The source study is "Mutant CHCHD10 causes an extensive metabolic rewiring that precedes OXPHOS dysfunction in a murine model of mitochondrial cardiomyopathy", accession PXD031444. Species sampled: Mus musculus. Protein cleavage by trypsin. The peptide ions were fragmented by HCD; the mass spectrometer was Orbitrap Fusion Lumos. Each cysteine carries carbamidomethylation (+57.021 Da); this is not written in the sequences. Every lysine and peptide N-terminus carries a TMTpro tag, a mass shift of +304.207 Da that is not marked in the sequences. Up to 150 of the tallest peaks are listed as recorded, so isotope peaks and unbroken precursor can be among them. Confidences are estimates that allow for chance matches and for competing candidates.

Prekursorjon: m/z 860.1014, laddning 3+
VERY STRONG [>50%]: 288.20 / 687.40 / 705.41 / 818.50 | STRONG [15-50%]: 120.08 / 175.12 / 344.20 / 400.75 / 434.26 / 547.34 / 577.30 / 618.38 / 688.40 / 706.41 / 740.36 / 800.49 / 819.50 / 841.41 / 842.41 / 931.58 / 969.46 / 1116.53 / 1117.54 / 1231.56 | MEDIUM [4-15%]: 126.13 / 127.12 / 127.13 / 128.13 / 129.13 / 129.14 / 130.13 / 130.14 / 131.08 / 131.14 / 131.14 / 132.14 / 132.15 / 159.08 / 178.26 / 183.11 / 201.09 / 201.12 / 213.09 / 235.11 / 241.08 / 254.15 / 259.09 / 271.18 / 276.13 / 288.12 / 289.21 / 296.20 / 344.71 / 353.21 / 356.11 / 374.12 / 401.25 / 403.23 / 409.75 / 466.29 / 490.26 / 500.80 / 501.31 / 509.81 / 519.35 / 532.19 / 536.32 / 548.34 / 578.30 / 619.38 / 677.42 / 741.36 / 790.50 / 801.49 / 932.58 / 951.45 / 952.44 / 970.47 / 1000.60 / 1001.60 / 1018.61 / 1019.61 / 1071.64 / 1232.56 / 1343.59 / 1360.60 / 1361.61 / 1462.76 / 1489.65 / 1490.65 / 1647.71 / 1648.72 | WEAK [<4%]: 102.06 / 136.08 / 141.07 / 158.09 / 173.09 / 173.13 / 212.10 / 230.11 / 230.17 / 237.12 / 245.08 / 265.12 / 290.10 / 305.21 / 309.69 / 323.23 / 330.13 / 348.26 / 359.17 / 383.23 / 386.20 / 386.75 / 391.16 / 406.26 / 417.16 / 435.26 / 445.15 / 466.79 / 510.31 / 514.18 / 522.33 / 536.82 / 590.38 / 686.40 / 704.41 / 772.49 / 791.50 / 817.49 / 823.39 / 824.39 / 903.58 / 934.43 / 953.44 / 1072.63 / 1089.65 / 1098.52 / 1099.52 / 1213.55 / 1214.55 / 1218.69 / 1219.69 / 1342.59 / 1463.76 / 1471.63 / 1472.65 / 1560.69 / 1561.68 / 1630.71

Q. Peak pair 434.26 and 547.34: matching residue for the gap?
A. Delta = 113.08; match: leucine or isoleucine (L/I) (residue mass 113.08).

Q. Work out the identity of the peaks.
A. 175.12 y1 +R; 288.20 y2 +L; 403.23 y3 +D; 490.26 y4 +S; 577.30 y5 +S; 740.36 y6 +Y; 841.41 y7 +T; 969.46 y8 +Q; 1116.53 y9 +F; 1231.56 y10 +D; 1360.60 y11 +E; 1489.65 y12 +E; 1560.69 y13 +A; 1647.71 y14 +S; 434.26 b1 +E; 547.34 b2 +I; 618.38 b3 +A; 705.41 b4 +S; 818.50 b5 +L; 931.58 b6 +L; 1018.61 b7 +S; 1089.65 b8 +A; 1218.69 b9 +E; 1462.76 b11 +ED; 158.09 y1-NH3; 271.18 y2-NH3; 386.20 y3-NH3; 237.12 y4-NH3++; 823.39 y7-H2O; 824.39 y7-NH3; 951.45 y8-H2O; 952.44 y8-NH3; 1098.52 y9-H2O; 1213.55 y10-H2O; 1342.59 y11-H2O; 1471.63 y12-H2O; 687.40 b4-H2O; 800.49 b5-H2O; 1000.60 b7-H2O; 1071.64 b8-H2O; 406.26 a1; 519.35 a2; 590.38 a3; 677.42 a4; 790.50 a5; 903.58 a6; 131.08 int(AS-CO); 141.07 int(AS-H2O); 159.08 int(AS); 173.09 int(AE-CO); 173.13 int(SL-CO); 183.11 int(SL-H2O); 201.09 int(AE); 201.12 int(SL); 212.10 int(QT-H2O); 230.11 int(QT); 241.08 int(EE-H2O); 245.08 int(ED); 259.09 int(EE); 265.12 int(TY); 276.13 int(FQ); 288.12 int(SAE); 290.10 int(SSD); 330.13 int(AEE); 356.11 int(EED-H2O); 374.12 int(EED); 391.16 int(DFQ); 417.16 int(SAEE); 445.15 int(AEED); 102.06 immonium E; 120.08 immonium F; 136.08 immonium Y; 305.21 cleaved tag; 126.13 reporter; 127.12 reporter; 127.13 reporter; 128.13 reporter; 129.13 reporter; 129.14 reporter; 130.13 reporter; 130.14 reporter; 131.14 reporter; 131.14 reporter; 132.14 reporter; 132.15 reporter; 289.21 y2 iso1; 435.26 b1 iso1; 548.34 b2 iso1; 578.30 y5 iso1; 619.38 b3 iso1; 688.40 b4-H2O iso1; 706.41 b4 iso1; 741.36 y6 iso1; 791.50 a5 iso1; 801.49 b5-H2O iso1; 819.50 b5 iso1; 842.41 y7 iso1; 932.58 b6 iso1; 953.44 y8-NH3 iso1; 970.47 y8 iso1; 1001.60 b7-H2O iso1; 1019.61 b7 iso1; 1072.63 b8-H2O iso1; 1099.52 y9-H2O iso1; 1117.54 y9 iso1; 1214.55 y10-H2O iso1; 1219.69 b9 iso1; 1232.56 y10 iso1; 1343.59 y11-H2O iso1; 1361.61 y11 iso1; 1463.76 b11 iso1; 1472.65 y12-H2O iso1; 1490.65 y12 iso1; 1561.68 y13 iso1; 1648.72 y14 iso1

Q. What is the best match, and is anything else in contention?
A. EIASLLSAEEDFQTYSSDLR
Assignment confidence: very high, 99%

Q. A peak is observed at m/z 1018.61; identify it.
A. mz=1018.61; ion=b7; description=the first 7 residues (EIASLLS), charge 1+